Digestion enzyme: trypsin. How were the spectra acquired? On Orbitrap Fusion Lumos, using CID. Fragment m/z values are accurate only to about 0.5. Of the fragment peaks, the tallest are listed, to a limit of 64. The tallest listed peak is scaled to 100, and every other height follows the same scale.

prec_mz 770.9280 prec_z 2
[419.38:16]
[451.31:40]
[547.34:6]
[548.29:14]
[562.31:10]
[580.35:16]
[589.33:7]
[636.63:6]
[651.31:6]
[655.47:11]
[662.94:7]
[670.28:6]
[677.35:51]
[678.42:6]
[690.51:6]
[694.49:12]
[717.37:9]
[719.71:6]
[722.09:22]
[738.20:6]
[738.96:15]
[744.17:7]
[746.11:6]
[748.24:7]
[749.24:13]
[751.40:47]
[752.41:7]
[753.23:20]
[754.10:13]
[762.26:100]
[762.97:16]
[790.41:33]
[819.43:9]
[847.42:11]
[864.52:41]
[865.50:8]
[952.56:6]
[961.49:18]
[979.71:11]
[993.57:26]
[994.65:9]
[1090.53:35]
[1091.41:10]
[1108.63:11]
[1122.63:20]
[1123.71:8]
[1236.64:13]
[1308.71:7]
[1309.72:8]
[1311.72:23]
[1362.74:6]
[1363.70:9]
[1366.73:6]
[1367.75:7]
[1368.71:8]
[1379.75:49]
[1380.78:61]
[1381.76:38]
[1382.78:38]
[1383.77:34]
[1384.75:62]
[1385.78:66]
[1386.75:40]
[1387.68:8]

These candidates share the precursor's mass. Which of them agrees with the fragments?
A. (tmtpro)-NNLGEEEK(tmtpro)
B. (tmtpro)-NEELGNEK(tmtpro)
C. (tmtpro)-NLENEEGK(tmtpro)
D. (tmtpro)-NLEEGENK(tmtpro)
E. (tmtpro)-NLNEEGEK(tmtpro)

B

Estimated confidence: 99%
Peak identities: 762.26 [precursor-H2O^2+], 677.35 [b3], 751.40 [y4], 864.52 [y5], 451.31 [y1], 1090.53 [b7], 790.41 [b4], 993.57 [y6], 1122.63 [y7], 961.49 [b6], 580.35 [y2], 419.38 [b1], 548.29 [b2], 694.49 [y3], 847.42 [b5], 1091.41 [b7 M+1], 819.43 [a5], 994.65 [y6 M+1], 1123.71 [y7 M+1], 865.50 [y5 M+1], 752.41 [y4 M+1], 678.42 [b3 M+1]